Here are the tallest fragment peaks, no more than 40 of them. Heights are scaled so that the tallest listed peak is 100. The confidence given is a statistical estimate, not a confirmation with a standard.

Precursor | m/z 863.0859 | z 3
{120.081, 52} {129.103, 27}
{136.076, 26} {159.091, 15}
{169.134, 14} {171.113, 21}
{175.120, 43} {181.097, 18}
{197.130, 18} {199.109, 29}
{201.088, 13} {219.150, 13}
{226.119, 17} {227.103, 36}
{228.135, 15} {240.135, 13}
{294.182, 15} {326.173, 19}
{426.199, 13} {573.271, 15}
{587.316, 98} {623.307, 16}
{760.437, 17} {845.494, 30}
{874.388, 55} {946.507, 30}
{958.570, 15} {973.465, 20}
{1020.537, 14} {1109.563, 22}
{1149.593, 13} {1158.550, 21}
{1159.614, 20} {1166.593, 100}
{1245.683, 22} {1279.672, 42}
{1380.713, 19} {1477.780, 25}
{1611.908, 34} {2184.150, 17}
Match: WGGVSAAPYAELNLGGAVGDDPESVR
P(correct): 0.60
Competing matches: none in contention
Peak assignments: immonium Y 136.076, immonium W 159.091, y1+ 175.120, internal LGG 228.135, internal AAP 240.135, y5+ 587.316, y8+ 874.388, y9+ 973.465, y12+ 1158.550

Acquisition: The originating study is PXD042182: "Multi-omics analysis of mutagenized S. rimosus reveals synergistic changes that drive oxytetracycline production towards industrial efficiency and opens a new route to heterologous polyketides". Organism of origin: Streptomyces rimosus subsp. rimosus. Experimental condition: material: cells. Proteolysis was carried out with trypsin. Instrument of acquisition: Q Exactive HF. Fragment m/z values are singly charged equivalents where a charge could be assigned, and as recorded otherwise.